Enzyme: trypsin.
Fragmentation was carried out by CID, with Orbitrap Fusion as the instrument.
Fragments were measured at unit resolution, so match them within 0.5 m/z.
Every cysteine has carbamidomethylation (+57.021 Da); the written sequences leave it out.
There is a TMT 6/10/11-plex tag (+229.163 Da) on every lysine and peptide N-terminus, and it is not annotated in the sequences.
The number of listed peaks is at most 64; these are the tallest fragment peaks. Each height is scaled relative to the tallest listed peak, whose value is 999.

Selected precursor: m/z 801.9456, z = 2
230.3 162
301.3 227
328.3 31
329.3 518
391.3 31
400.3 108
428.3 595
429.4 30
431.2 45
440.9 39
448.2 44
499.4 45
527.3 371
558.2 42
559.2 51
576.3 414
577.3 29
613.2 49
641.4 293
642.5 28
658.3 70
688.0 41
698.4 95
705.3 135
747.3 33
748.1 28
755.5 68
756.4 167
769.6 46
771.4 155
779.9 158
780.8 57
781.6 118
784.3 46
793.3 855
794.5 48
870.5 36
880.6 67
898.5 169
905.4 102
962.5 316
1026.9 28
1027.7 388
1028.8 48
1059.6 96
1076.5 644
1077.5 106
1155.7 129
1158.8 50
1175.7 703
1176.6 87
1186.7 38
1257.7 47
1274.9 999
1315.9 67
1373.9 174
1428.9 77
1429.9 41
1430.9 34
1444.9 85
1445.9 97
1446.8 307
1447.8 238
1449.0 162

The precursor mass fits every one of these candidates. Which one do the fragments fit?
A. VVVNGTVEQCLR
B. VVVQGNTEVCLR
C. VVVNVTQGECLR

Candidate A, VVVNGTVEQCLR. Tally of matched b and y ions: 18 for A, 10 for B and 14 for C.

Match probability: 99%
What each peak is: a(1) at 301.3, b(1) at 329.3, a(2) at 400.3, b(2) at 428.3, b(2) isotope at 429.4, y(3)-NH3 at 431.2, y(3) at 448.2, a(3) at 499.4, b(3) at 527.3, y(4)-H2O at 558.2, y(4)-NH3 at 559.2, y(4) at 576.3, y(4) isotope at 577.3, b(4) at 641.4, b(4) isotope at 642.5, b(5) at 698.4, y(5) at 705.3, b(6)-H2O at 781.6, precursor-H2O++ at 793.3, a(7) at 870.5, b(7)-H2O at 880.6, b(7) at 898.5, y(7) at 905.4, y(8) at 962.5, b(8) at 1027.7, b(8) isotope at 1028.8, y(9)-NH3 at 1059.6, y(9) at 1076.5, y(9) isotope at 1077.5, b(9) at 1155.7, y(10) at 1175.7, y(10) isotope at 1176.6, y(11)-NH3 at 1257.7, y(11) at 1274.9, b(10) at 1315.9, b(11) at 1428.9, b(11) isotope at 1429.9